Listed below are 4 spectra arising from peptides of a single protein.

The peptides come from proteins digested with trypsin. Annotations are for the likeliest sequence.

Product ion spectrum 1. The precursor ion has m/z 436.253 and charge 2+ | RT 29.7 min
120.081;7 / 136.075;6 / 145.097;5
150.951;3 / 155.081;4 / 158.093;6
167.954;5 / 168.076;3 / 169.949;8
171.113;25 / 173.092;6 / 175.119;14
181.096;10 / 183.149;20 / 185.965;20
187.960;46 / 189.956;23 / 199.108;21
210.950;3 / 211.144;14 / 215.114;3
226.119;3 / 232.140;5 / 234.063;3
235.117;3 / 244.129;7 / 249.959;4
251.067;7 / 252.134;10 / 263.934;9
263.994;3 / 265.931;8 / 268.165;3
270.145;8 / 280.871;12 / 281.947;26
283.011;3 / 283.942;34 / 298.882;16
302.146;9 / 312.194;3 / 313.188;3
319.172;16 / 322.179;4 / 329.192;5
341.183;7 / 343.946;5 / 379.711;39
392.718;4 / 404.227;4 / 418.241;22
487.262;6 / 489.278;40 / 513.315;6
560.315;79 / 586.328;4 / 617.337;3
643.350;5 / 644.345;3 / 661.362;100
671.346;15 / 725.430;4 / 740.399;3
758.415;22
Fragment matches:
- y1, 175.119
- y2, 232.140
- y3, 319.172
- y4, 418.241
- y5, 489.278
- y6, 560.315
- y7, 661.362
- y8, 758.415
- y8^2, 379.711
- b2, 211.144
- b3, 312.194
- y1-NH3, 158.093
- y2-NH3, 215.114
- y3-NH3, 302.146
- y7-H2O, 643.350
- y7-H2O^2, 322.179
- y8-H2O, 740.399
- a2, 183.149
- int TA-CO, 145.097
- int TA-H2O, 155.081
- int AV, 171.113
- int TA, 173.092
- int PT-H2O, 181.096
- int PT, 199.108
- int TAA-H2O, 226.119
- int TAA, 244.129
- int PTA-H2O, 252.134
- int PTA, 270.145
- int PTAA, 341.183
Plausible peptides:
1) LPTAAVSGR [99%]

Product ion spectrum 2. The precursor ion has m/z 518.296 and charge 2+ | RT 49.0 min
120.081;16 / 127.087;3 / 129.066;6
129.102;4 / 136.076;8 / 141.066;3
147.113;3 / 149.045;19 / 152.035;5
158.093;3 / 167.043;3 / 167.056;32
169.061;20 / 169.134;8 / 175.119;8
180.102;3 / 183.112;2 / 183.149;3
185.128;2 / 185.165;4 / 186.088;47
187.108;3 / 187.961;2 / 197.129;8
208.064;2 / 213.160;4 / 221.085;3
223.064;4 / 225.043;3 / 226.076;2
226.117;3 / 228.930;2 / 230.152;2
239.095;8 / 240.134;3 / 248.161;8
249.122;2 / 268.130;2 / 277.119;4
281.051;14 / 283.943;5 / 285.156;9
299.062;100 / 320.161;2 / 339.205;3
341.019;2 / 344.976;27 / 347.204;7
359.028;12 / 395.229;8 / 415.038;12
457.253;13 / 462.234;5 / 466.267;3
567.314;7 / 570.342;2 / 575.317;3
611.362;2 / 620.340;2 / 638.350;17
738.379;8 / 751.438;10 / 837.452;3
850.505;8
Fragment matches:
- y1, 147.113
- y2, 248.161
- y3, 395.229
- y4, 466.267
- y5, 567.314
- y6, 638.350
- y7, 751.438
- y8, 850.505
- b2, 186.088
- b3, 285.156
- y1-H2O, 129.102
- y2-H2O, 230.152
- y6-H2O, 620.340
- b2-NH3, 169.061
- b3-NH3, 268.130
- a2, 158.093
- int TAF, 320.161
- imm(F), 120.081
Plausible peptides:
1) GQVLATAFTK [99%]

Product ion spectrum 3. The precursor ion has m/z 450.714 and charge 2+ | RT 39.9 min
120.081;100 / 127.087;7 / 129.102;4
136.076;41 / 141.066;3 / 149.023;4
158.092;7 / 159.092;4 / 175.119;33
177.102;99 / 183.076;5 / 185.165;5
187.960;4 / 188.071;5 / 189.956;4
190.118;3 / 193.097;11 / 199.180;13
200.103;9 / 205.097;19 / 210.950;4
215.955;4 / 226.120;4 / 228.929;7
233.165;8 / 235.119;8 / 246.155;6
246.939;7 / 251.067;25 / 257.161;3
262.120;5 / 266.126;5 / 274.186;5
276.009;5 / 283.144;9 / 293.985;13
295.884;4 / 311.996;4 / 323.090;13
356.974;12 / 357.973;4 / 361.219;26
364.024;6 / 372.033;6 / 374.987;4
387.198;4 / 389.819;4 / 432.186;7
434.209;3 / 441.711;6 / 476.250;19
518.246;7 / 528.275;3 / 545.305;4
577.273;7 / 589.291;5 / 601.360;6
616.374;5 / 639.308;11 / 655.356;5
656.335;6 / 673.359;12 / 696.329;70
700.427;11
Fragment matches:
- y1, 175.119
- y2, 274.186
- y3, 361.219
- y4, 476.250
- y5, 639.308
- y6, 696.329
- b2, 205.097
- b3, 262.120
- y1-NH3, 158.092
- y2-NH3, 257.161
- a2, 177.102
- prec-H2O^2, 441.711
- imm(F), 120.081
- imm(Y), 136.076
Plausible peptides:
1) GFGYDSVR [99%]

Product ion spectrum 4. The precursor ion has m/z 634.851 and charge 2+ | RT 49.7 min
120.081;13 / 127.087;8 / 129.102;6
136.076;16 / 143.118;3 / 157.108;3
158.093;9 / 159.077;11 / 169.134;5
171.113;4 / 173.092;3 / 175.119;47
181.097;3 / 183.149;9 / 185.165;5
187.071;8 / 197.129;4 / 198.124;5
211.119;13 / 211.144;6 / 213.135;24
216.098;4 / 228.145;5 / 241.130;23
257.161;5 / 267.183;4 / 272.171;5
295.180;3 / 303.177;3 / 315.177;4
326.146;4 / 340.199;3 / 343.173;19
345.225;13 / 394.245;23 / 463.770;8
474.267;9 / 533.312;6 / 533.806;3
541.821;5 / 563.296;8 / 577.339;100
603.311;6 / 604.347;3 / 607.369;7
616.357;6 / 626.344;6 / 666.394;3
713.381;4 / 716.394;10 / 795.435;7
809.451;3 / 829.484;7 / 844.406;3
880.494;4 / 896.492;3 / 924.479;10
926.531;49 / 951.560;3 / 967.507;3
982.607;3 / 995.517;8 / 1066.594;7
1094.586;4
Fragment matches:
- y1, 175.119
- y3, 345.225
- y4, 474.267
- y5, 603.311
- y6, 716.394
- y7, 829.484
- y8, 926.531
- y8^2, 463.770
- y9^2, 541.821
- y10^2, 577.339
- b2, 187.071
- b3, 343.173
- b6, 666.394
- b7, 795.435
- b8, 924.479
- b9, 995.517
- b10, 1094.586
- y1-H2O, 157.108
- y1-NH3, 158.093
- y2-NH3, 257.161
- y9-NH3^2, 533.312
- b3-NH3, 326.146
- a2, 159.077
- a3, 315.177
- a10, 1066.594
- prec-NH3^2, 626.344
- int AV-CO, 143.118
- int AV, 171.113
- int PL-CO, 183.149
- int PL, 211.144
- int AR, 228.145
Plausible peptides:
1) DARPLLEEAVR [99%]

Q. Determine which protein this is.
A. Uncharacterized protein (PTSG_02304, F2U1T7, Salpingoeca rosetta).